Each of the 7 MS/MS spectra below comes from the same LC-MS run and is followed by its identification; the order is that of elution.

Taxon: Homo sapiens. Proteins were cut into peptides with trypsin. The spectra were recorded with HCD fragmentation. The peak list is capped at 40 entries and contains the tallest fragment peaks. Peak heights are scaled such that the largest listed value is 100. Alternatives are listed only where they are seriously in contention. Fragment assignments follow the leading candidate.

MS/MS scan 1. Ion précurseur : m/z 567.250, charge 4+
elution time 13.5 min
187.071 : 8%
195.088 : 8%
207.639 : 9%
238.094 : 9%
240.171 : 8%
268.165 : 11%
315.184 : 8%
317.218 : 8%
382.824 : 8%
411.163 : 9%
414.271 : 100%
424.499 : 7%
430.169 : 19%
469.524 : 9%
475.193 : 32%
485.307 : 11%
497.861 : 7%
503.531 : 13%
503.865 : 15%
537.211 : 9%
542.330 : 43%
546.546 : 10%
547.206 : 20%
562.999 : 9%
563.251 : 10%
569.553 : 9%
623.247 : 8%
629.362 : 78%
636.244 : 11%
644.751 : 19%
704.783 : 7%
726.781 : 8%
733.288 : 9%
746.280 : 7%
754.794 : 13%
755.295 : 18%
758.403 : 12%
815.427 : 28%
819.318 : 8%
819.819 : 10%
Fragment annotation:
m/z 317.218: y3+ +GIK
m/z 414.271: y4+ +P
m/z 207.639: y4++
m/z 485.307: y5+ +A
m/z 542.330: y6+ +G
m/z 629.362: y7+ +S
m/z 315.184: y7++
m/z 758.403: y8+ +E
m/z 815.427: y9+ +G
m/z 238.094: b2+ +(+43.01)-GH
m/z 547.206: b5+ +GHD
m/z 411.163: b11+++
m/z 644.751: b12++ +G
m/z 430.169: b12+++
m/z 754.794: b14++ +YG
m/z 503.531: b14+++
m/z 819.318: b15++ +E
m/z 546.546: b15+++
m/z 187.071: int. GE
m/z 195.088: int. HG
m/z 268.165: int. PGI
m/z 503.865: b14+++ isotope
m/z 755.295: b14++ isotope
m/z 819.819: b15++ isotope
Candidate: (+43.01)-GHGHDHEHSHGGYGESGAPGIK (0.99)
Modified residues: carbamylation on the N-terminus; Molecular formula: C94H132N34O33; Order not shown by the fragments: G1-H2, G3-D5, H6-G11, G20-K22

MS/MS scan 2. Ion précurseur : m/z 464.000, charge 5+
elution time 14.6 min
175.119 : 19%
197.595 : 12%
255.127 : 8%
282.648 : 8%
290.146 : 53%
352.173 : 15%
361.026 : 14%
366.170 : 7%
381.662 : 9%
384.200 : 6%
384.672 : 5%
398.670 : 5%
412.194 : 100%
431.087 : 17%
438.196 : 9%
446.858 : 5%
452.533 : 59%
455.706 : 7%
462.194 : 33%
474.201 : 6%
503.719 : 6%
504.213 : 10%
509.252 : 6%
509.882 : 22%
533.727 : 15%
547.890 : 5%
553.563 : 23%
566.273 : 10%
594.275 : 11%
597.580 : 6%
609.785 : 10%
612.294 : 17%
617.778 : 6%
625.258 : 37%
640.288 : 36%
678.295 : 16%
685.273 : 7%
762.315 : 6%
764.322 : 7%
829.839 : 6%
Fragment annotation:
m/z 175.119: y1+ +R
m/z 290.146: y2+ +D
m/z 462.194: y4+ +GD
m/z 625.258: y5+ +Y
m/z 762.315: y6+ +H
m/z 381.662: y6++
m/z 474.201: y8++ +GQ
m/z 678.295: y11++ +HRD
m/z 452.533: y11+++
m/z 764.322: y13++ +GD
m/z 509.882: y13+++
m/z 829.839: y14++ +M
m/z 553.563: y14+++
m/z 412.194: b4-H2O+
m/z 255.127: b5-H2O++
m/z 640.288: b6-H2O+
Candidate: EGSRPMMGDHRDGQHYGDDR (0.90)
Modified residues: none; Molecular formula: C91H138N34O34S2; Order not shown by the fragments: E1-M6, G8-D9, H10-D12, G13-Q14, G17-D18

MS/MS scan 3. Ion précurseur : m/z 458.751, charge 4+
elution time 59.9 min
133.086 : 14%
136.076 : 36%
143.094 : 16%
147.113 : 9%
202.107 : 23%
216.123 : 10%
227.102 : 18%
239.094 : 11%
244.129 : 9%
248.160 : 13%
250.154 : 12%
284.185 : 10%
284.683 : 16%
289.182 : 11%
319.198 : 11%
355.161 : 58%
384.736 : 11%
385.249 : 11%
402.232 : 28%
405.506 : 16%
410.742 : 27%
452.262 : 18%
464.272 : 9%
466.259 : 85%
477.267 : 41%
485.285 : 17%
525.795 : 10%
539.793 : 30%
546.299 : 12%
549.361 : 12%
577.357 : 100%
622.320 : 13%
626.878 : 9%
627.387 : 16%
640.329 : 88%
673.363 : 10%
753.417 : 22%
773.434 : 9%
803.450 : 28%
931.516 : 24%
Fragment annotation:
m/z 147.113: y1+ +K
m/z 248.160: y2+ +T
m/z 319.198: y3+ +A
m/z 477.267: y5+ +GT
m/z 640.329: y6+ +Y
m/z 753.417: y7+ +L
m/z 464.272: b4+
m/z 577.357: b5+ +L
m/z 289.182: b5++
m/z 803.450: b7+ +PE
m/z 402.232: b7++
m/z 931.516: b8+ +Q
m/z 466.259: b8++
m/z 539.793: b9++ +F
m/z 622.320: y6-H2O+
m/z 549.361: a5+
m/z 227.102: int. PE
m/z 355.161: int. PEQ
m/z 136.076: imm(Y)
Candidate: RLHGLPEQFLYGTATK with an M+1 precursor (0.90)
Modified residues: none; Molecular formula: C84H131N23O23; Order not shown by the fragments: R1-G4, P6-E7, G12-T13

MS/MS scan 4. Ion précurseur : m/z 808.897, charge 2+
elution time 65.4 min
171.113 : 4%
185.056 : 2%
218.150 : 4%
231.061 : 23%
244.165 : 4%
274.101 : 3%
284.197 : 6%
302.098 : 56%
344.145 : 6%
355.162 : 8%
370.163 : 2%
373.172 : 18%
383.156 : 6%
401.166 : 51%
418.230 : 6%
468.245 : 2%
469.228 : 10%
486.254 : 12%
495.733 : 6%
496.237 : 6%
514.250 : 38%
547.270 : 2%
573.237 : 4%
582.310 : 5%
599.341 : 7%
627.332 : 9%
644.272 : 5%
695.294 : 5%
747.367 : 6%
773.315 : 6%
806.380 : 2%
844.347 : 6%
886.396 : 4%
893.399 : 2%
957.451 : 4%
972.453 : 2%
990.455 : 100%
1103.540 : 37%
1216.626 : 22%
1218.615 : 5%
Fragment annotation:
m/z 218.150: y2+ +AK
m/z 418.230: y4+ +AE
m/z 547.270: y5+ +E
m/z 806.380: y7+ +C(+57.02)V
m/z 893.399: y8+ +S
m/z 990.455: y9+ +P
m/z 495.733: y9++
m/z 1103.540: y10+ +L
m/z 1216.626: y11+ +I
m/z 231.061: b2+ +N(+0.98)D
m/z 302.098: b3+ +A
m/z 401.166: b4+ +V
m/z 514.250: b5+ +I
m/z 627.332: b6+ +L
m/z 972.453: y9-H2O+
m/z 383.156: b4-H2O+
m/z 496.237: b5-H2O+
m/z 274.101: a3+
m/z 373.172: a4+
m/z 486.254: a5+
m/z 599.341: a6+
m/z 171.113: int. AV
m/z 284.197: int. AVI
m/z 573.237: int. PSC(+57.02)VE
m/z 644.272: int. PSC(+57.02)VEA
Candidate: N(+0.98)DAVILPSC(+57.02)VEAEAK (0.99)
Modified residues: deamidation on N1 and carbamidomethylation on C9; Molecular formula: C68H113N17O26S; Order not shown by the fragments: N1-D2, C9-V10, A12-E13, A14-K15

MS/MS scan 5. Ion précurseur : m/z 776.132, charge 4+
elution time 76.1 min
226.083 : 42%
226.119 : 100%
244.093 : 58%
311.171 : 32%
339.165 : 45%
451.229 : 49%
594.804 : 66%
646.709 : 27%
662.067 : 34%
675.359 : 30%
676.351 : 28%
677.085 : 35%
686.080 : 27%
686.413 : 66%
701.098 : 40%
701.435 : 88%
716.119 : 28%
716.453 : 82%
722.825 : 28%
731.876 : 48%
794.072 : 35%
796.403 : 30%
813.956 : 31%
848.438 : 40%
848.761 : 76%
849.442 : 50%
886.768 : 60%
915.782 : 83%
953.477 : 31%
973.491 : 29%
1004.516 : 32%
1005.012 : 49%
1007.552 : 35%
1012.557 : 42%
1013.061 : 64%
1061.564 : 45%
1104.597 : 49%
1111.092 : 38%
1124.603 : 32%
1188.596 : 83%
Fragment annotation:
m/z 1188.596: y11+
m/z 594.804: y11++
m/z 1004.516: y18++
m/z 794.072: y21+++ +C(+57.02)VL
m/z 886.768: y23+++ +DY
m/z 915.782: y24+++ +S
m/z 953.477: y25+++ +L
m/z 244.093: b2+ +EN
m/z 1124.603: y11-CH4SO+
m/z 226.083: b2-H2O+
m/z 339.165: b3-H2O+
m/z 1005.012: y18++ isotope
Candidate: ENLSDYC(+57.02)VLGQRPMHLPNM(+15.99)NQLASLGK (0.90)
Modified residues: carbamidomethylation on C7 and oxidation on M19; Molecular formula: C131H213N39O42S3; Order not shown by the fragments: E1-N2, D5-Y6, C7-L9, G10-L16, P17-K27

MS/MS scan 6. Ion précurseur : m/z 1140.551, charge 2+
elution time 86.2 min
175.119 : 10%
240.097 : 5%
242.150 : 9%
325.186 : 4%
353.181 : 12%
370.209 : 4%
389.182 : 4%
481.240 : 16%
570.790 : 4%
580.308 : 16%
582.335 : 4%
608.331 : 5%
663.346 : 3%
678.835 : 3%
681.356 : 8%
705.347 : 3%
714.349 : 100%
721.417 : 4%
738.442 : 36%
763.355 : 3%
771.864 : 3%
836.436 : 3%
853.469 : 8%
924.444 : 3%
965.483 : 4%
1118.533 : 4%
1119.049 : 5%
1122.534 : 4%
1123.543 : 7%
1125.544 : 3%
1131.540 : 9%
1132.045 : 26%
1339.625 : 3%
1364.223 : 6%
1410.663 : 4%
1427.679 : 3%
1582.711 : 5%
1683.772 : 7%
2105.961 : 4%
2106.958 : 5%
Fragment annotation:
m/z 175.119: y1+ +R
m/z 738.442: y5+
m/z 853.469: y6+ +D
m/z 678.835: y11++
m/z 1427.679: y12+ +A
m/z 714.349: y12++
m/z 771.864: y13++ +D
m/z 240.097: b2+ +(-17.03)-QQ
m/z 353.181: b3+ +L
m/z 481.240: b4+ +Q
m/z 580.308: b5+ +V
m/z 681.356: b6+ +T
m/z 924.444: b9+ +GDA
m/z 2105.961: b19+
m/z 608.331: y4-NH3+
m/z 721.417: y5-NH3+
m/z 836.436: y6-NH3+
m/z 965.483: y7-NH3+
m/z 1123.543: y9-NH3+
m/z 1339.625: y11-NH3+
m/z 1410.663: y12-NH3+
m/z 705.347: y12-H2O++
m/z 763.355: y13-NH3++
m/z 1582.711: y14-NH3+
m/z 1683.772: y15-NH3+
m/z 663.346: b6-H2O+
m/z 325.186: a3+
m/z 1131.540: prec-H2O++
m/z 1132.045: prec-NH3++
m/z 242.150: int. QL
m/z 370.209: int. QLQ
m/z 2106.958: b19+ isotope
Candidate: (-17.03)-QQLQVTGDASESAEDIFFRR (0.99)
Modified residues: cyclisation to pyroglutamate on the N-terminus; Molecular formula: C98H150N28O35; Order not shown by the fragments: Q1-Q2, S10-E14, I16-R19

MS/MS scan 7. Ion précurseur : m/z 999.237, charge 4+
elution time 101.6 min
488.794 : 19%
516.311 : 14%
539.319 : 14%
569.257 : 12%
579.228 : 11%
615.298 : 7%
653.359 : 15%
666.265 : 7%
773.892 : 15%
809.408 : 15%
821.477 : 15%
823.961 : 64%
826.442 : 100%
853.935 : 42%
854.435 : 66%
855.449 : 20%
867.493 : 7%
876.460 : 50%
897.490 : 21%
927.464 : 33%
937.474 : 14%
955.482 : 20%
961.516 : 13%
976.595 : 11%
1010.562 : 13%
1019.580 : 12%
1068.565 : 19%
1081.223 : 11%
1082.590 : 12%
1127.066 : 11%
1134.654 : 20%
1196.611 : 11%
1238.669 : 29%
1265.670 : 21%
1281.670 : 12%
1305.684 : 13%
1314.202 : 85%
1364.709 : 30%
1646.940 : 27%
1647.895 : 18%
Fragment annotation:
m/z 826.442: y7+
m/z 897.490: y8+ +A
m/z 1010.562: y9+ +L
m/z 1196.611: y11+ +DA
m/z 1265.670: y23++
m/z 1314.202: y24++ +P
m/z 876.460: y24+++
m/z 1364.709: y25++ +T
m/z 1081.223: y30+++
m/z 579.228: b5+
m/z 666.265: b6+ +S
m/z 809.408: y7-NH3+
m/z 1305.684: y24-NH3++
m/z 615.298: int. PESSLT
Candidate: SAC(+57.02)M(+15.99)LSSPESSLTPPLSTNLHLESELDALASLENHVK (0.90)
Modified residues: carbamidomethylation on C3 and oxidation on M4; Molecular formula: C169H277N45O62S2; Order not shown by the fragments: S1-L5, P8-L12, P15-L26, D27-A28, S31-K37